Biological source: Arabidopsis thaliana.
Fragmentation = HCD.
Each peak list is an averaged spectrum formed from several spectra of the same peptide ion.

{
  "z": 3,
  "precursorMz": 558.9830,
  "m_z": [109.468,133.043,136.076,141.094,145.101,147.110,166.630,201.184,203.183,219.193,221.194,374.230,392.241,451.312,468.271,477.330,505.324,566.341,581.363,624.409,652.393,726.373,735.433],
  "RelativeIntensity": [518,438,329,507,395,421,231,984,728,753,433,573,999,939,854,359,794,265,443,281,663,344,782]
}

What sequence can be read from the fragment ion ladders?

The precursor ion at m/z 558.9830 carries charge 3+, so its neutral mass is 1673.927 Da.

From a start of water plus a proton (19.018), the y ions read from the C-terminal end:
y1 451.312: +432.294 = K(+304.21)
y2 566.341: +115.029 = D
y? 726.373: +160.032 = a gap that could be C + G
The last y ion falls 948.56 short of MH+, which corresponds to residues not identified by this step

b series (read from the N-terminus; start 1.007, a proton):
b1 392.241: +391.234 = S with the terminal +304.21
b2 505.324: +113.083 = L/I
b3 652.393: +147.069 = F

Across the two ladders, b 652.393 to the complement of y 726.373: 297.18 = residues not identified by this step

These singly charged ions give only part of the sequence: [iTRAQ8plex]-SLF<297.18><160.032>DK[iTRAQ8plex]. Leu and Ile weigh the same, so both are written L.

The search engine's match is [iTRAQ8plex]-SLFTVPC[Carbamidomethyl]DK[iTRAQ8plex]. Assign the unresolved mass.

Gap 297.18 -> TVP (297.169)
Gap 160.032 -> C[Carbamidomethyl] (160.031)
Peptide mass: 1673.927 Da (calculated).

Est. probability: 99%
Peak annotations: {"451.312": "y1", "566.341": "y2", "726.373": "y3", "392.241": "b1", "505.324": "b2", "652.393": "b3", "735.433": "b4-18", "477.330": "a2", "133.043": "immonium C(cam)"}